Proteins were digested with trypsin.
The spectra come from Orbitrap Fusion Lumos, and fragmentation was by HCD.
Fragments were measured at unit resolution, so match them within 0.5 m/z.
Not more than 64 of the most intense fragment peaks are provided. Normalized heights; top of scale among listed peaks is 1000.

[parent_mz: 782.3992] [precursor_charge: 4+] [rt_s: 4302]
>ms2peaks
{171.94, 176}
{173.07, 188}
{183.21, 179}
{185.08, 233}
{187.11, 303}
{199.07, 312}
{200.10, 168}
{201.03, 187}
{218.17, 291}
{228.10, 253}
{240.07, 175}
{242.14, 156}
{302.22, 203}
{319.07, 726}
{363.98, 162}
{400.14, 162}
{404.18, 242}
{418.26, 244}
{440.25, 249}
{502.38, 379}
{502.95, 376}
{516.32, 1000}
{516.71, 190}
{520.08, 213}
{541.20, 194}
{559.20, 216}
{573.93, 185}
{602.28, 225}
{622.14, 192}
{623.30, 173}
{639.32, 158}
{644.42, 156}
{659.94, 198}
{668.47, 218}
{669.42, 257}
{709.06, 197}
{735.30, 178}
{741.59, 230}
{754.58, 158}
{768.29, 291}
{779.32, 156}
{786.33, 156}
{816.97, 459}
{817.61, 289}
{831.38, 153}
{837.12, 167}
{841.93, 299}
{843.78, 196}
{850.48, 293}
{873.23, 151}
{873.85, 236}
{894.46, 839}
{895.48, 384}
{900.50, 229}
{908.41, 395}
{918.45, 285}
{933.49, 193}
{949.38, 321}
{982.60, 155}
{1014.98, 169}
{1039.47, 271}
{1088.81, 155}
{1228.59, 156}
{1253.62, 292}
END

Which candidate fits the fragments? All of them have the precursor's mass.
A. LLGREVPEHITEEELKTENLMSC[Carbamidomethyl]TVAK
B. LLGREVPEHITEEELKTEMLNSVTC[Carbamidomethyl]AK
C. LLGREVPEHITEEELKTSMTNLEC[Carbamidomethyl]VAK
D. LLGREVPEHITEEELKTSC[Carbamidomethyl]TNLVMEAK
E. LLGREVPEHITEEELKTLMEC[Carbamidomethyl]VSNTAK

Candidate E: LLGREVPEHITEEELKTLMEC[Carbamidomethyl]VSNTAK.

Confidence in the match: confident
Identified fragments: 199.07 [a2], 218.17 [y2], 319.07 [y3], 440.25 [b4], 516.32 [b9(2+)], 602.28 [y6-NH3], 668.47 [b6], 779.32 [y7], 816.97 [b14(2+)], 894.46 [b8], 895.48 [b8 isotope], 908.41 [y8], 1039.47 [y9], 1253.62 [y11]